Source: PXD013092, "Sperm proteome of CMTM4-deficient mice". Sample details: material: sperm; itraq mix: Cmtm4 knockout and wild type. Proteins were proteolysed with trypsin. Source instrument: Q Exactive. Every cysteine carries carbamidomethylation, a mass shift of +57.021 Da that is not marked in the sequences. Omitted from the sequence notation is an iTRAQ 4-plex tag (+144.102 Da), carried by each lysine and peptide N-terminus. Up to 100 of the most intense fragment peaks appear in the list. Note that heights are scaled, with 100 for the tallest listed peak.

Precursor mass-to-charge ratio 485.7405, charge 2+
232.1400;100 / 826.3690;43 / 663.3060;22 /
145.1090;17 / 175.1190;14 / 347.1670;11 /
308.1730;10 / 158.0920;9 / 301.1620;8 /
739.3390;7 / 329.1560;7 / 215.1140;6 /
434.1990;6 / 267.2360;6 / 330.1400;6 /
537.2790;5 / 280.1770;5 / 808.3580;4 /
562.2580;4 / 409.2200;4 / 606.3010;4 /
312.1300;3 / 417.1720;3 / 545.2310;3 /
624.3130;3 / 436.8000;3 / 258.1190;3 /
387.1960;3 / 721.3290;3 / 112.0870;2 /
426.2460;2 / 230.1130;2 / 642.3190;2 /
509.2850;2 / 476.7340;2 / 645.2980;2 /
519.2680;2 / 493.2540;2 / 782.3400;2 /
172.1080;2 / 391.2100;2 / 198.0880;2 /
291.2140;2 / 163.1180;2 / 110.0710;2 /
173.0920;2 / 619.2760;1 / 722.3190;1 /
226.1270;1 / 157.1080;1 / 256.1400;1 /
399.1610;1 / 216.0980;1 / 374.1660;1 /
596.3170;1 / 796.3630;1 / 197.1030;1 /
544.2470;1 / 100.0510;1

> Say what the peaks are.
y1 = 175.1190, y2 = 232.1400, y3 = 347.1670, y4 = 434.1990, y5 = 562.2580, y6 = 663.3060, b1 = 308.1730, b2 = 409.2200, b3 = 537.2790, b4 = 624.3130, b5 = 739.3390, b6 = 796.3630, y1-H2O = 157.1080, y1-NH3 = 158.0920, y2-NH3 = 215.1140, y3-H2O = 329.1560, y3-NH3 = 330.1400, y4-NH3 = 417.1720, y5-H2O = 544.2470, y5-NH3 = 545.2310, y6-H2O = 645.2980, b2-H2O = 391.2100, b3-H2O = 519.2680, b4-H2O = 606.3010, b5-H2O = 721.3290, a1 = 280.1770, a3 = 509.2850, a4 = 596.3170, p-H2O++ = 476.7340, QS-H2O internal = 198.0880, QS internal = 216.0980, TQ internal = 230.1130, immonium R-NH3 = 112.0870, cleaved tag = 145.1090

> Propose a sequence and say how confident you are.
YTQSN(deam)GR - 99%

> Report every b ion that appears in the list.
b1, b2, b3, b4, b5 and b6.

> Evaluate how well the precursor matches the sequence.
Calculated m/z: 485.7392; error: +2.8 ppm.

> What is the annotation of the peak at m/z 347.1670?
The ion y3 accounts for m/z 347.1670: the last 3 residues (NGR), charge 1+.